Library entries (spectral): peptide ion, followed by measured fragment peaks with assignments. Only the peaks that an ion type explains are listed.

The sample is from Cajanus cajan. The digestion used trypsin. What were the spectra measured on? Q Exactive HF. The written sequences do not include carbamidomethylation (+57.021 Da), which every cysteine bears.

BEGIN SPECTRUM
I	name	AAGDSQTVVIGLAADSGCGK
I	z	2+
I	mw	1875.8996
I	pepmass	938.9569
mass	int	Annotation
143.082	0.047	b2
216.098	0.080	internal-SQ
364.166	0.060	y3
402.163	0.083	b5
421.187	0.095	y4
508.218	0.488	y5
613.258	0.061	b7-H2O
623.246	0.253	y6
694.279	0.324	y7
712.330	0.163	b8-H2O
765.320	0.419	y8
935.424	1.000	y10
1048.510	0.709	y11
1147.576	0.660	y12
1246.642	0.268	y13
1347.694	0.173	y14
END SPECTRUM
How sure: 0.99